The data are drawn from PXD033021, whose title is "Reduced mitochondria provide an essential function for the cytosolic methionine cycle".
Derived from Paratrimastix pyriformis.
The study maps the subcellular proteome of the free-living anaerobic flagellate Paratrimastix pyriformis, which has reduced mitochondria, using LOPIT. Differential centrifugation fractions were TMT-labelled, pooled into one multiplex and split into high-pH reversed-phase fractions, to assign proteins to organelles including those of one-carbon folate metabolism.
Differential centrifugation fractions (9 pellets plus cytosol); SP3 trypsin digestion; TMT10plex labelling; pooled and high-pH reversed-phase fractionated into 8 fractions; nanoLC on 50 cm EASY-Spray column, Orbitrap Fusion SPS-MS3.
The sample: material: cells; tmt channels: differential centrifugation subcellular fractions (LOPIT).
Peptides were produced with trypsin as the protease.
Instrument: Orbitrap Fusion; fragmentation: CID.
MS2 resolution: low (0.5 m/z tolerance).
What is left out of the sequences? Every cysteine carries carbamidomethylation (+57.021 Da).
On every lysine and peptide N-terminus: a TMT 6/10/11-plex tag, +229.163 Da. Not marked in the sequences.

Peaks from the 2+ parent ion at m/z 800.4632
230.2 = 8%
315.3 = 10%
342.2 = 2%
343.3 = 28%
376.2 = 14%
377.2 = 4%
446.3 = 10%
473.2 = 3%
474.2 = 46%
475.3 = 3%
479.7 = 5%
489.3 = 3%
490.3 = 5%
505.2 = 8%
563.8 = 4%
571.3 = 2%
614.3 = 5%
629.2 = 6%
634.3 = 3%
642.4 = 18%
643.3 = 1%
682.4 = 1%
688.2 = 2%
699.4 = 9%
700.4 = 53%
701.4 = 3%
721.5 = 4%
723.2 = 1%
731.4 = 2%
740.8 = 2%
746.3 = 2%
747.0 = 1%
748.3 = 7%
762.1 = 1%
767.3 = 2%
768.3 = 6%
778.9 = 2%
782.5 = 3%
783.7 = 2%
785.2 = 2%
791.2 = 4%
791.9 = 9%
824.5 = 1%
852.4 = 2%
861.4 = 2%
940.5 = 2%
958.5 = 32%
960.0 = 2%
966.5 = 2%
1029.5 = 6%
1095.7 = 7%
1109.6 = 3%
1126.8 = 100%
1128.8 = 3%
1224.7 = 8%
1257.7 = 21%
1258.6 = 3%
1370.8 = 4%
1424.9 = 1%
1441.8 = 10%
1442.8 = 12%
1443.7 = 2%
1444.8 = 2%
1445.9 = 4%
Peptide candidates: {"LMPAPLNQ[Deamidated]EK": 0.99}
Modified residues: deamidation on Q8
Formula: C66[13C]8H124N14[15N]2O20S
Intensity explained: 66%
Cleavages seen: 8 of 9
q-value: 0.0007
Neutral mass: 1598.912 Da
Explained peaks: 1126.8 (y_8); 474.2 (b_2); 958.5 (y_6); 343.3 (b_1); 1257.7 (y_9); 642.4 (b_4); 376.2 (y_1); 315.3 (a_1); 446.3 (a_2); 505.2 (y_2); 1224.7 (b_9); 748.3 (y_4); 1095.7 (b_8); 1029.5 (y_7); 614.3 (a_4); 479.7 (y_6(2+)); 721.5 (b_5-18); 563.8 (y_8(2+)); 377.2 (y_1 iso1); 475.3 (b_2 iso1); 634.3 (y_3); 1109.6 (y_8-17); 1258.6 (y_9 iso1); 571.3 (b_3); 852.4 (b_6); 966.5 (b_7); 643.3 (b_4 iso1)